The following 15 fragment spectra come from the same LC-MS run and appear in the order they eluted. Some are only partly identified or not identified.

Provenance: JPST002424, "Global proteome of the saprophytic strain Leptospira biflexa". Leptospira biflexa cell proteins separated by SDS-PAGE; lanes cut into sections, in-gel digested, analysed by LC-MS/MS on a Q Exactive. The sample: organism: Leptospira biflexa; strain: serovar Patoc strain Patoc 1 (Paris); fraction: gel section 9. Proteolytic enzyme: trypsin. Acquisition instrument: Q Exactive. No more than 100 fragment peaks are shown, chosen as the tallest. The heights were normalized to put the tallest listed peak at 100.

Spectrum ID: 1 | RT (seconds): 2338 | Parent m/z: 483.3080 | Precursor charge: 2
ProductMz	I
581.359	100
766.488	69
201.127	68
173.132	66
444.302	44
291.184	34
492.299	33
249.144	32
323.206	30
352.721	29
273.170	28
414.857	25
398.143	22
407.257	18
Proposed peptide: TVALHGLVR
Chance of being right: 0.90
Runners-up: none
Ions assigned: a2+ (173.132); b2+ (201.127); y5++ (291.184); y4+ (444.302); y5+ (581.359)

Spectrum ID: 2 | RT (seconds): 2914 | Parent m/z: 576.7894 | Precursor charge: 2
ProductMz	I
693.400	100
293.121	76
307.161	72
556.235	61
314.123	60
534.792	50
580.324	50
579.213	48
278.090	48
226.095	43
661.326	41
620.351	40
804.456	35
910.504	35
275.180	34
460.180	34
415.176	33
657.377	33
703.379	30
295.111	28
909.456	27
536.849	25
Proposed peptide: ENSELYELR
Chance of being right: 0.90
Runners-up: none
Ions assigned: b4+ (460.180); b5-NH3+ (556.235); y4+ (580.324); y5+ (693.400); y6-H2O+ (804.456); y7+ (909.456)

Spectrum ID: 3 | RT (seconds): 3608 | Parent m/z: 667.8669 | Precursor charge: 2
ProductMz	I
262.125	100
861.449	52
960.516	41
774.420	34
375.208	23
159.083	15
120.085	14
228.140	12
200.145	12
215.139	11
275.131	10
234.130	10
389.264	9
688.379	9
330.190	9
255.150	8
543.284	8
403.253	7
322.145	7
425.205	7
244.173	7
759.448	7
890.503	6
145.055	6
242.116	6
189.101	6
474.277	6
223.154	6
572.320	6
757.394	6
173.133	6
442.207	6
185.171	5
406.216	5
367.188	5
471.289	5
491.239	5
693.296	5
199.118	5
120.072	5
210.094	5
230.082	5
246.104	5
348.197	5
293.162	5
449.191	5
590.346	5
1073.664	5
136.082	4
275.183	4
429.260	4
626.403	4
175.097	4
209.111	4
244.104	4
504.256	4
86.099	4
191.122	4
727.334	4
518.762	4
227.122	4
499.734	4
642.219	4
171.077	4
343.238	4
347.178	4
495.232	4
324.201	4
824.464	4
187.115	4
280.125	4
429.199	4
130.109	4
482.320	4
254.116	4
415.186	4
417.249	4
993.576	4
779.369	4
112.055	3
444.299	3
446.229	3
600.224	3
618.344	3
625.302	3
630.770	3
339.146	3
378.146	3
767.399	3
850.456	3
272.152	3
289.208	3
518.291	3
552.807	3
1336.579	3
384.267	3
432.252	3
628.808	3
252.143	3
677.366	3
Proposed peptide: FNIVSPSSTAGVR
Chance of being right: 0.99
Runners-up: none
Ions assigned: L/I immonium (86.099); a1+ (120.085); int NI-CO (200.145); int NI (228.140); a2+ (234.130); b2+ (262.125); b3+ (375.208); b4+ (474.277); y6-H2O+ (572.320); y7+ (677.366); y8-NH3+ (757.394); y8+ (774.420); y9+ (861.449); y10+ (960.516)

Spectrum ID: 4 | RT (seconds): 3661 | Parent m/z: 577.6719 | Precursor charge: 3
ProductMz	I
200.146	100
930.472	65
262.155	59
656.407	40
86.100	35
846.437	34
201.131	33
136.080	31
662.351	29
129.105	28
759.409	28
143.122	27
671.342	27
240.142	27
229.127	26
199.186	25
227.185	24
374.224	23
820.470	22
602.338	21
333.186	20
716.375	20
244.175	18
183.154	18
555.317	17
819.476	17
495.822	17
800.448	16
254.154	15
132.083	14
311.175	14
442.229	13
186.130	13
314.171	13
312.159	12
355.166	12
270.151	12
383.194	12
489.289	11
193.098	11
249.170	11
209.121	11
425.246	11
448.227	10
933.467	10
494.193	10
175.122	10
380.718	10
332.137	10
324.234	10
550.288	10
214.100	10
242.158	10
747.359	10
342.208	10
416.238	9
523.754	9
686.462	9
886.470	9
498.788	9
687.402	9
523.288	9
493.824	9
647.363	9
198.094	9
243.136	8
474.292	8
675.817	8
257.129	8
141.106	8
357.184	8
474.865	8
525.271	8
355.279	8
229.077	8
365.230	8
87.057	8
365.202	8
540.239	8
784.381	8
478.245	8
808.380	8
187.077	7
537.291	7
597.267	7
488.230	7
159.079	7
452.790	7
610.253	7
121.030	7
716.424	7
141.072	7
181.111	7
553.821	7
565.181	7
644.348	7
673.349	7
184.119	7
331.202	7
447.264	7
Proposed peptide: KEGGIGEIKYPLIADK
Chance of being right: 0.90
Runners-up: none
Ions assigned: L/I immonium (86.100); y1-H2O+ (129.105); Y immonium (136.080); b2-H2O+ (240.142); b5++ (243.136); y3+ (333.186); b4-NH3+ (355.166); y8++ (474.292); b6-NH3+ (525.271); y6+ (656.407); b7+ (671.342); y7+ (819.476)

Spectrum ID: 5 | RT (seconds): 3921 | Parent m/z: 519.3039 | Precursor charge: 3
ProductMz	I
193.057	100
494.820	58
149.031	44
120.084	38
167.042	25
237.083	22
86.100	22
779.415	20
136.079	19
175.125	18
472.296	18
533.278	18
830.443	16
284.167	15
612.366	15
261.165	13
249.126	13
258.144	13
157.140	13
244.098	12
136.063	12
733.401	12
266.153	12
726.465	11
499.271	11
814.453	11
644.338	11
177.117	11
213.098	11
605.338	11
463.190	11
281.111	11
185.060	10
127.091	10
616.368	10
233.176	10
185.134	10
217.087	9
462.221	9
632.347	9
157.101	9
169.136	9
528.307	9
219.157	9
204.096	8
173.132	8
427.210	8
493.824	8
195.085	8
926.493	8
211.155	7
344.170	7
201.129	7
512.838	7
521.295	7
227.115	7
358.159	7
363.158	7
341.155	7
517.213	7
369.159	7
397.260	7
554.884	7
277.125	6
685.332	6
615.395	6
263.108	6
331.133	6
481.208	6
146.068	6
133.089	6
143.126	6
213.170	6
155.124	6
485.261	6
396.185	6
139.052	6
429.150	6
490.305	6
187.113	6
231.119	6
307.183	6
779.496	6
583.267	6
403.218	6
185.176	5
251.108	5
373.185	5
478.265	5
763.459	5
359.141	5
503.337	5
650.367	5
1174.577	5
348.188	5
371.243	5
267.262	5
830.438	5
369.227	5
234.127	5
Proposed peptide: KEELLLPQDTLTR
Chance of being right: 0.90
Runners-up: none
Ions assigned: L/I immonium (86.100); y1+ (175.125); b2+ (258.144); b5++ (307.183); y3-H2O+ (371.243); y4-H2O+ (472.296); y4+ (490.305); y5+ (605.338); b11-NH3++ (632.347); b6+ (726.465); y6+ (733.401); y7+ (830.438); y8-NH3+ (926.493)

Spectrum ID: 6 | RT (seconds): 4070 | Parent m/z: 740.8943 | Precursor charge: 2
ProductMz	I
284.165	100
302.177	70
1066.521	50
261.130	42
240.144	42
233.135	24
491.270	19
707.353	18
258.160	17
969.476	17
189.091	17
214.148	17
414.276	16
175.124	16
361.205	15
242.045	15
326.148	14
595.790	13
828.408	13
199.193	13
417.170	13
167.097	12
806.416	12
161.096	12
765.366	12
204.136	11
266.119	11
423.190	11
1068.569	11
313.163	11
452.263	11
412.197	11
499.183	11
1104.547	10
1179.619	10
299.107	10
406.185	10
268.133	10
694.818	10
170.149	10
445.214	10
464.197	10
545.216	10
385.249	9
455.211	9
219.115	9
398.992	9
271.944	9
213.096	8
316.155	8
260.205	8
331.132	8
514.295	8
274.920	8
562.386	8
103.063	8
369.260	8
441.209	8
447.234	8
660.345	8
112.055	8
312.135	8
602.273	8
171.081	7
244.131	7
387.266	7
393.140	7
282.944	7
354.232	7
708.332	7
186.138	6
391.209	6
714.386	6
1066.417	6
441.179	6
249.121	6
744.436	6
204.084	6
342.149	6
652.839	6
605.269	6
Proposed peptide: STLLPYVSEQTSR
Chance of being right: 0.99
Runners-up: none
Ions assigned: a2+ (161.096); b2-H2O+ (171.081); y1+ (175.124); b2+ (189.091); b3-H2O+ (284.165); b3+ (302.177); int VSE (316.155); int PYVS (447.234); y4+ (491.270); y6+ (707.353); y7+ (806.416); y8+ (969.476); y9+ (1066.521); y10+ (1179.619)

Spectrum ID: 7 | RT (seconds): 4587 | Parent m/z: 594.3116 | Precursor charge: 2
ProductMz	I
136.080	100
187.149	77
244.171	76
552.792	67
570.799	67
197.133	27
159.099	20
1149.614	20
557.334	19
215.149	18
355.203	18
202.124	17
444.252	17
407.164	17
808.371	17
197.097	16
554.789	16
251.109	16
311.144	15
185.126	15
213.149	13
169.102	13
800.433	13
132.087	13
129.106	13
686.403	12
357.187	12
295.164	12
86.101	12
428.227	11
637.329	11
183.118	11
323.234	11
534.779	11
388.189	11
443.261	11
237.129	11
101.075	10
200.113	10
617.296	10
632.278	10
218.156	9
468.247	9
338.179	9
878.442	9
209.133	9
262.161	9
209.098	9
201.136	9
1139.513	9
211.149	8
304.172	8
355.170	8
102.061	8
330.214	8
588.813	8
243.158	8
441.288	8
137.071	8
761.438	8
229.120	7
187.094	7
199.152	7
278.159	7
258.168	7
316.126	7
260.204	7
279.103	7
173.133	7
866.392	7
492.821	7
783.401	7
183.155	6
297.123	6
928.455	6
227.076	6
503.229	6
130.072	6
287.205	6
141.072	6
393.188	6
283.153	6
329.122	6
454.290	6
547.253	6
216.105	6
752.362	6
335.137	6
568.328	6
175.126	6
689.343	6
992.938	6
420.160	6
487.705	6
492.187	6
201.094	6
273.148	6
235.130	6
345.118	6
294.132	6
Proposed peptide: (-17.03)-QIYDQLAEPK
Chance of being right: 0.90
Runners-up: none
Ions assigned: L/I immonium (86.101); Q immonium (101.075); y1-H2O+ (129.106); Y immonium (136.080); a2+ (197.133); y2+ (244.171); y3-H2O+ (355.203); b3+ (388.189); y4+ (444.252); b4+ (503.229); y5+ (557.334); y7-NH3+ (783.401); y7+ (800.433)

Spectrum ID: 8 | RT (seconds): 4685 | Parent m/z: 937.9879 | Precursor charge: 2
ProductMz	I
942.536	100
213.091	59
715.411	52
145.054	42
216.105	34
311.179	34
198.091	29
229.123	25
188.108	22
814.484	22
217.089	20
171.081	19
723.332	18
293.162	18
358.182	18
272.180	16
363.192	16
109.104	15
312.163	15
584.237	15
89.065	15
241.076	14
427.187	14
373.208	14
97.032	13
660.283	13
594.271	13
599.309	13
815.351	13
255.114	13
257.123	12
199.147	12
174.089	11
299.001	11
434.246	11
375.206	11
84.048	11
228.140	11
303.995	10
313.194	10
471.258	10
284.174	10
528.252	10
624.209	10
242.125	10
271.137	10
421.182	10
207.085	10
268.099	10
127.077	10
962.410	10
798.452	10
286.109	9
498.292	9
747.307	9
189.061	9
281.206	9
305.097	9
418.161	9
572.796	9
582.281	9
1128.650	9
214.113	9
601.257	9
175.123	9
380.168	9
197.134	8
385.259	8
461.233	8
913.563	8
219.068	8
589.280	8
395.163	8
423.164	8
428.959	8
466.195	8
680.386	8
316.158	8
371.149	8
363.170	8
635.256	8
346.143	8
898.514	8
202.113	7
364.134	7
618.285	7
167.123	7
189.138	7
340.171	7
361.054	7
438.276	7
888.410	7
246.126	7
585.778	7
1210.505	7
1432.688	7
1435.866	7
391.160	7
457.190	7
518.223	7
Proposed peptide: QSIDTDSSQVVVQIAER
Chance of being right: 0.99
Runners-up: none
Ions assigned: E-H2O immonium (84.048); y1+ (175.123); a2+ (188.108); b2-H2O+ (198.091); b2+ (216.105); b3-H2O+ (311.179); b3-NH3+ (312.163); int QIA (313.194); int SID (316.158); y3-NH3+ (358.182); y3+ (375.206); int DSSQ (418.161); b4-NH3+ (427.187); y4-NH3+ (471.258); b5-NH3+ (528.252); y5-NH3+ (599.309); b6+ (660.283); y6+ (715.411); b7+ (747.307); y7+ (814.484); y8+ (913.563); b9+ (962.410); y10+ (1128.650)

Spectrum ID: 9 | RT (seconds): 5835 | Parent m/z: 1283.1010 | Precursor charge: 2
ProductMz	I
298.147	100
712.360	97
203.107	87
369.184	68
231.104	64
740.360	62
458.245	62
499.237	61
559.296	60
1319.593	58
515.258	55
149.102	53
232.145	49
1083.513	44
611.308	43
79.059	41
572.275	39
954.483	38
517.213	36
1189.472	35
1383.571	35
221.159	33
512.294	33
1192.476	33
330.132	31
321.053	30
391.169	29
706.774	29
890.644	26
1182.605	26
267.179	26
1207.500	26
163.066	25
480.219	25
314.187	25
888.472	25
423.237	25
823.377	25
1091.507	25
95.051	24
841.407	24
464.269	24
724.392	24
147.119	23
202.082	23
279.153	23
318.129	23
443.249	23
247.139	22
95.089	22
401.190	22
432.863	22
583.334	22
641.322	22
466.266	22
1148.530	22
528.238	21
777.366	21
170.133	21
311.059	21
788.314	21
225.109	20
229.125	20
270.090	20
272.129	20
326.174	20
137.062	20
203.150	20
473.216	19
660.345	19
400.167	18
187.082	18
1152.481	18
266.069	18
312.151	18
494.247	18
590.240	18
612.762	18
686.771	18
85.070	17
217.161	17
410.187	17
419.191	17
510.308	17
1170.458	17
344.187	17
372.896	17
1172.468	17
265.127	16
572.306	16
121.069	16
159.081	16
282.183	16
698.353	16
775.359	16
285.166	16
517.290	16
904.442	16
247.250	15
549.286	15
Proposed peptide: TELPAEAELEVGM(+15.99)EFQTDTPEGR
Chance of being right: 0.99
Runners-up: none
Ions assigned: a2+ (203.107); b2+ (231.104); y2+ (232.145); int AEA (272.129); int LPA (282.183); int PAE (298.147); int TDT (318.129); b3-H2O+ (326.174); int EAE (330.132); b3+ (344.187); int PAEA (369.184); b4-H2O+ (423.237); y4+ (458.245); b5-H2O+ (494.247); b5+ (512.294); y5+ (559.296); int PAEAEL (611.308); b6+ (641.322); b7+ (712.360); y7+ (775.359); b8-H2O+ (823.377); b8+ (841.407); b9+ (954.483); b10+ (1083.513); b11+ (1182.605); y12-CH4SO+ (1319.593); y12+ (1383.571)

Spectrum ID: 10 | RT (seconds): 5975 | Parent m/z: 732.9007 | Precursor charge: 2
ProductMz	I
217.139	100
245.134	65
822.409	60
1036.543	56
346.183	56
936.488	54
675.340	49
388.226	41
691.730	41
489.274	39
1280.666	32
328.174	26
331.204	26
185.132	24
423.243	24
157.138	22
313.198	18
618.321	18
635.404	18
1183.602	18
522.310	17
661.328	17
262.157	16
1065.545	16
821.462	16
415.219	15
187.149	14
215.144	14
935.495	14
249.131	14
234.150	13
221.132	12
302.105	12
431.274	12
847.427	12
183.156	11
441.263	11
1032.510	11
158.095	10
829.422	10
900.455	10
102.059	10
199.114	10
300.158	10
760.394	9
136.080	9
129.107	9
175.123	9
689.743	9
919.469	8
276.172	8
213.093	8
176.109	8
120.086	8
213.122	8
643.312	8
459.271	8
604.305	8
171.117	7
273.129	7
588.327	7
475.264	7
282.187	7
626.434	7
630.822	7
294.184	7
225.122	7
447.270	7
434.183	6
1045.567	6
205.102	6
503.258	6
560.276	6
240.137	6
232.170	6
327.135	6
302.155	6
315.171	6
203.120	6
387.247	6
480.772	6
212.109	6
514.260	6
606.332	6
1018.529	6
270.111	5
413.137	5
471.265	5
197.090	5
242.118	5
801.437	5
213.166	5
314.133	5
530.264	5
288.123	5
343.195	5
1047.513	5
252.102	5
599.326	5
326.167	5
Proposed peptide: ALPFTLFGETGPSK
Chance of being right: 0.99
Runners-up: none
Ions assigned: E immonium (102.059); y1-H2O+ (129.107); a2+ (157.138); b2+ (185.132); y2+ (234.150); int GPS (242.118); int GET-H2O (270.111); b3+ (282.187); int GET (288.123); y3-H2O+ (313.198); int PFT-H2O (328.174); y3+ (331.204); int PFT (346.183); y4+ (388.226); int LPFT (459.271); y5-H2O+ (471.265); y5+ (489.274); int PFTLF (606.332); y6+ (618.321); y7+ (675.340); y8+ (822.409); y9+ (935.495); y10-H2O+ (1018.529); y10+ (1036.543); y11+ (1183.602); y12+ (1280.666)

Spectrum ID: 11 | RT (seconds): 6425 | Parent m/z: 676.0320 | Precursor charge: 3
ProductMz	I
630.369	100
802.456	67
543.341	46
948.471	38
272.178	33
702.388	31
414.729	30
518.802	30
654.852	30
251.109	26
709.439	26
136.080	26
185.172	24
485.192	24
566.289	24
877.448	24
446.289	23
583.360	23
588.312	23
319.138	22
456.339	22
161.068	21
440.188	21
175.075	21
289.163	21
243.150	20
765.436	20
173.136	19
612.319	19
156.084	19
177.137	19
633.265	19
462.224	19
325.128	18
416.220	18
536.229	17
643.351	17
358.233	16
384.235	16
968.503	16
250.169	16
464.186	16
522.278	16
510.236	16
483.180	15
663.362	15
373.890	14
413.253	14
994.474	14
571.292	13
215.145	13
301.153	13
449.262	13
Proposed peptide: ALFSIEGETYITASPASLR
Chance of being right: 0.90
Runners-up: none
Ions assigned: Y immonium (136.080); y5++ (272.178); y4+ (446.289); y9-H2O++ (449.262); y5+ (543.341); y6+ (630.369); b6-H2O+ (643.351); y12++ (654.852); y8+ (802.456); b9+ (948.471)

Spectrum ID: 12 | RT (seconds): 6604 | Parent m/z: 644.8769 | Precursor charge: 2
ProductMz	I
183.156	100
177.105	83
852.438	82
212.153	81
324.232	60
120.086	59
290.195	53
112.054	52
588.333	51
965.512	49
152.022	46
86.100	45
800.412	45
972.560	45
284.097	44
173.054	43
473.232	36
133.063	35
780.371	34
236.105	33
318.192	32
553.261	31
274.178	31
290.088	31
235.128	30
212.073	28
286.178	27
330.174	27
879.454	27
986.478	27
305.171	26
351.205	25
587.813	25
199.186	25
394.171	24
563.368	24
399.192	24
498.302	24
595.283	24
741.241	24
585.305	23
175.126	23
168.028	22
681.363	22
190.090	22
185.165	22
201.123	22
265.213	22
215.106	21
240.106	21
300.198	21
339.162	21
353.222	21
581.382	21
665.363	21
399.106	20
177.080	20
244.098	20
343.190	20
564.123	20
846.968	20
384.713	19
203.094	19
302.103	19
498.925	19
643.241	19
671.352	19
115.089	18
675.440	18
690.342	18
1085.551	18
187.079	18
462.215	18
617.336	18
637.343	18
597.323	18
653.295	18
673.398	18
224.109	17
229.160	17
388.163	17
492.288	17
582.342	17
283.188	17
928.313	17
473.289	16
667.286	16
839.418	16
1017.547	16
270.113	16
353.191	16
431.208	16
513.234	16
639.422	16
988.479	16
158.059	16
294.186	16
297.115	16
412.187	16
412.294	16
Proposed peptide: IPLIGSLFDASR
Chance of being right: 0.99
Runners-up: none
Ions assigned: L/I immonium (86.100); y1+ (175.126); a2+ (183.156); b3+ (324.232); y4-NH3+ (431.208); b6-H2O+ (563.368); b6+ (581.382); y11++ (588.333); y5+ (595.283); y6-H2O+ (690.342); y8+ (852.438); y9+ (965.512)

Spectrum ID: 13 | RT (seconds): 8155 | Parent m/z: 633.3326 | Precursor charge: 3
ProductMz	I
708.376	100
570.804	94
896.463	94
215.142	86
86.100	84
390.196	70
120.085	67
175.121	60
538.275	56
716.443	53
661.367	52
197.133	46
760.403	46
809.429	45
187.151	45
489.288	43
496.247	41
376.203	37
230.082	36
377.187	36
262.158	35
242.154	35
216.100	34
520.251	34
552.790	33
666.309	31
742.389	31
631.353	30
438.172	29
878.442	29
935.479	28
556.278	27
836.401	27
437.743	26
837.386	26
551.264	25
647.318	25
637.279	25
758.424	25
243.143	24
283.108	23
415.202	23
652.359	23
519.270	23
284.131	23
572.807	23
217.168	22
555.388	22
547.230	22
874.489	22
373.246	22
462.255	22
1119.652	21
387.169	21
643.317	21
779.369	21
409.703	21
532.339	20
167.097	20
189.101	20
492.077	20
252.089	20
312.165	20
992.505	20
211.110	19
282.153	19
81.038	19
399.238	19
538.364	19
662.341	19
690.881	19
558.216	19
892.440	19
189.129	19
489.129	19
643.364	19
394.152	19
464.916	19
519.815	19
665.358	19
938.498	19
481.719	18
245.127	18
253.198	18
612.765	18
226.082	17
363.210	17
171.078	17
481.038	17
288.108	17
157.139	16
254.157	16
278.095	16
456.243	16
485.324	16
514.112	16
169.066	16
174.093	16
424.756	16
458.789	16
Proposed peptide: ELGVDFVIESTGLFTDR
Chance of being right: 0.99
Runners-up: none
Ions assigned: L/I immonium (86.100); F immonium (120.085); y1+ (175.121); a2+ (215.142); b2+ (243.143); b3-H2O+ (282.153); b4+ (399.238); int FVIE (489.288); b5-H2O+ (496.247); y4-H2O+ (520.251); y4+ (538.275); b6-H2O+ (643.317); y6+ (708.376); b7-H2O+ (742.389); b7+ (760.403); y7+ (809.429); y8-H2O+ (878.442); y8+ (896.463)

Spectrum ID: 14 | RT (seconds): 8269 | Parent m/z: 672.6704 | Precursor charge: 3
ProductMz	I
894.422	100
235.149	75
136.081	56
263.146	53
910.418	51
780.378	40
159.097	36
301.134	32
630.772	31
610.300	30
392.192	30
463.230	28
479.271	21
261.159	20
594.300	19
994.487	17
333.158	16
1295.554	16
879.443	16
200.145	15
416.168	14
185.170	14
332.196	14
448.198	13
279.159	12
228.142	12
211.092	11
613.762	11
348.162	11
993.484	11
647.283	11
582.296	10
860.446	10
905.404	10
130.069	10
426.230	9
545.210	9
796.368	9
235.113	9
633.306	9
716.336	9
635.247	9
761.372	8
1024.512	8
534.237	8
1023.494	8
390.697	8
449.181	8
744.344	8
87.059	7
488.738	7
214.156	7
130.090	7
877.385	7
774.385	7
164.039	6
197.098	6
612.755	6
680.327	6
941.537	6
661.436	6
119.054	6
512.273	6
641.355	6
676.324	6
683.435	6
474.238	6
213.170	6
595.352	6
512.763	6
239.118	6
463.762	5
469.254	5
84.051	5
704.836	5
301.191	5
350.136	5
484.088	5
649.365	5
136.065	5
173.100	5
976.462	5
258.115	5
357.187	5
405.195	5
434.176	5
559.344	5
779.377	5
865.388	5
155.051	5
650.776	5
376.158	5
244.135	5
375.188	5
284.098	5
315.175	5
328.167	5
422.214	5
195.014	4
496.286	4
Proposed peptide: YVEAFWNLVNWDFANK
Chance of being right: 0.99
Runners-up: none
Ions assigned: N immonium (87.059); y1-NH3+ (130.090); a1+ (136.081); W immonium (159.097); int NL-CO (200.145); int NL (228.142); a2+ (235.149); y2-NH3+ (244.135); y2+ (261.159); b2+ (263.146); int WN (301.134); y3-NH3+ (315.175); y3+ (332.196); int FAN (333.158); int EAF (348.162); y6++ (390.697); b3+ (392.192); int AFW (405.195); int NWD (416.168); int FWN (448.198); b4+ (463.230); y4+ (479.271); y8-NH3++ (488.738); int EAFW (534.237); a5+ (582.296); y5+ (594.300); b5+ (610.300); y6+ (780.378); b6+ (796.368); y7-NH3+ (877.385); y7+ (894.422); b7+ (910.418); y8-NH3+ (976.462); y8+ (993.484); b8+ (1023.494); b8+ M+1 (1024.512)

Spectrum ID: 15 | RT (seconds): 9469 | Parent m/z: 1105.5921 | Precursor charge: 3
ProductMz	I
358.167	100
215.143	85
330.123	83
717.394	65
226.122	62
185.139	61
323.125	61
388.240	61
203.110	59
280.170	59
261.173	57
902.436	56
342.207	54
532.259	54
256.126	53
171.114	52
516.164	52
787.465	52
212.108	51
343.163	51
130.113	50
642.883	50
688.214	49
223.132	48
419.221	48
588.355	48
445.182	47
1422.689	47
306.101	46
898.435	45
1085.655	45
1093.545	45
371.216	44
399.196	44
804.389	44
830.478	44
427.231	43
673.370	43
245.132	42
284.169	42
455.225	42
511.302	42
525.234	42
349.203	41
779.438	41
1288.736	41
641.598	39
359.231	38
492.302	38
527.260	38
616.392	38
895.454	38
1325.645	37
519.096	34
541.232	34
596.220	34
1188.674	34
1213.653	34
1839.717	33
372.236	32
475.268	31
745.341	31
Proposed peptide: LGEPDEIASTAEFIITNDLVTGVVLEISGGVR
Chance of being right: 0.60
Runners-up: none
Ions assigned: b2+ (171.114); y4-NH3+ (371.216); y4+ (388.240); y5+ (475.268); y6+ (588.355); y7+ (717.394); y8+ (830.478); y11+ (1085.655)